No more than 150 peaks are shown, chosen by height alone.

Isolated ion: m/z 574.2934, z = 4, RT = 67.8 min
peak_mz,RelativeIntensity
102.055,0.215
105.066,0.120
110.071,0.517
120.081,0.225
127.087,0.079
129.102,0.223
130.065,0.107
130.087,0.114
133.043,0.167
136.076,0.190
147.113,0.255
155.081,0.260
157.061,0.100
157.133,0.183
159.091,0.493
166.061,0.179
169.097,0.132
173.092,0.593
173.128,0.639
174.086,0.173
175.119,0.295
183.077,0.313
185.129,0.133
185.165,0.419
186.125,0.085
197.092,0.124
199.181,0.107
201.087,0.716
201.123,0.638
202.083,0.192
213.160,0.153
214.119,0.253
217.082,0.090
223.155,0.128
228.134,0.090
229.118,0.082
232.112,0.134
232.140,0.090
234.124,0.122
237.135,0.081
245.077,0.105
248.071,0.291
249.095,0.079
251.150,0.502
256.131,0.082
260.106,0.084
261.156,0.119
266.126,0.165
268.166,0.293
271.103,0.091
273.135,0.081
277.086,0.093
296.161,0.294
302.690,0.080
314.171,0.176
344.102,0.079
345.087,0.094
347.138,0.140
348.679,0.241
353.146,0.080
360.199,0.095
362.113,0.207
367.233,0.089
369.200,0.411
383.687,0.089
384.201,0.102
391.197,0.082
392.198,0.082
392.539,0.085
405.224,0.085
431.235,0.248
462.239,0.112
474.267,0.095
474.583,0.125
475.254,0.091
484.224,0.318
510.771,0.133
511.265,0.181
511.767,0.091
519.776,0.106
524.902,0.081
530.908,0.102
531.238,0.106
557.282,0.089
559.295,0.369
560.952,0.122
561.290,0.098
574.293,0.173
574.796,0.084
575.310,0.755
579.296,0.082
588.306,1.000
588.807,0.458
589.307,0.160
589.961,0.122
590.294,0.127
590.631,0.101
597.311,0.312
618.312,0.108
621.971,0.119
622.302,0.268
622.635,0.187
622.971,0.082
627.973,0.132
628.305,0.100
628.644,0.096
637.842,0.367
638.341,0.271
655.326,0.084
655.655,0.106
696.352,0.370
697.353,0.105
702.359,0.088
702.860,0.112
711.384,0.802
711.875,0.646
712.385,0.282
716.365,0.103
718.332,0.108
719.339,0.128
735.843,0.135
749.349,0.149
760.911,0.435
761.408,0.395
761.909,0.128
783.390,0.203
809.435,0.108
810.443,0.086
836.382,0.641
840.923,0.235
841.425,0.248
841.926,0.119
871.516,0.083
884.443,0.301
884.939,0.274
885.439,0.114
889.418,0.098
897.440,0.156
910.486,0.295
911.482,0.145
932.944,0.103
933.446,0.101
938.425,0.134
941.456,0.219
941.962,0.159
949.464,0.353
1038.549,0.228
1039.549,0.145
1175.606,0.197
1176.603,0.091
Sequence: EAIVNSC[Carbamidomethyl]VFVHQTLHQANAR (prob. 0.99)
Modifications: carbamidomethylation on C7
Monoisotopic mass: 2293.1386 Da
Intensity explained: 57%
Cleavages seen: 17 of 19
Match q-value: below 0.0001
Labelled peaks: 588.306 y_10^2+, 711.384 y_12^2+, 201.087 b_2, 173.092 a_2, 110.071 imm. H, 588.807 y_10^2+ iso1, 760.911 y_13^2+, 185.165 int(IV-CO), 761.408 y_13^2+ iso1, 696.352 y_6, 559.295 y_5, 637.842 y_11^2+, 183.077 b_2-H2O, 884.443 y_15^2+, 175.119 y_1, 910.486 y_8, 296.161 b_3-H2O, 248.071 int(SC[Carbamidomethyl]), 884.939 y_15^2+ iso1, 638.341 y_11^2+ iso1, 214.119 int(VN), 841.425 y_14^2+ iso1, 431.235 y_4, 348.679 y_6^2+, 840.923 y_14^2+, 1038.549 y_9, 120.081 imm. F, 941.456 y_16^2+, 102.055 a_1, 362.113 int(NSC[Carbamidomethyl]), 1175.606 y_10, 202.083 int(NS), 157.133 int(AI-CO), 511.265 y_9-NH3^2+, 314.171 b_3, 174.086 int(NS-CO), 574.293 precursor^4+, 133.043 imm. C(cam), 266.126 int(HQ), 589.307 y_10^2+ iso2, 941.962 y_16^2+ iso1, 213.160 int(IV), 1039.549 y_9 iso1, 911.482 y_8 iso1, 347.138 int(SC[Carbamidomethyl]V), 232.112 int(C[Carbamidomethyl]V-CO), 185.129 int(AI), 510.771 y_9-H2O^2+, 627.973 y_16^3+, 761.909 y_13^2+ iso2, 590.294 y_15^3+ iso1, 474.583 y_12^3+, 589.961 y_15^3+, 560.952 y_14^3+, 621.971 b_16^3+, 841.926 y_14^2+ iso2, 885.439 y_15^2+ iso2, 702.860 y_12-NH3^2+, 809.435 y_7, 519.776 y_9^2+, 697.353 y_6 iso1, 932.944 y_16-NH3^2+, 384.201 int(FVH), 933.446 y_16-NH3^2+ iso1, 590.631 y_15^3+ iso2, 628.305 y_16^3+ iso1, 561.290 y_14^3+ iso1, 628.644 y_16^3+ iso2, 360.199 y_3, 511.767 y_9-NH3^2+ iso1, 1176.603 y_10 iso1, 702.359 y_12-H2O^2+, 810.443 y_7 iso1, 405.224 y_7^2+, 186.125 int(VN-CO), 392.539 y_10^3+, 260.106 int(C[Carbamidomethyl]V), 579.296 b_15^3+, 237.135 int(VH), 344.102 int(NSC[Carbamidomethyl]-H2O)
Further peaks fit a co-eluting peptide: LHTDDELNWLDHGR [z=3] - 232.140 y_2, 251.150 b_2, 369.200 y_3, 484.224 y_4, 597.311 y_5, 783.390 y_6, 938.425 b_8

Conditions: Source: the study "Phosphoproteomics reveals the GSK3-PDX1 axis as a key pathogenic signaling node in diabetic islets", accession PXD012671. Organisms in this study: Homo sapiens and Mus musculus. The study maps proteome and phosphoproteome remodeling in pancreatic islets of obese diabetic mice versus controls and in human islets chronically exposed to high glucose, to identify signaling nodes such as GSK3-PDX1 that control insulin secretion. Only one human islet run is present here. The sample: material: pancreatic islets. Protease for the digest: trypsin. The spectra come from Q Exactive, and fragmentation was by HCD.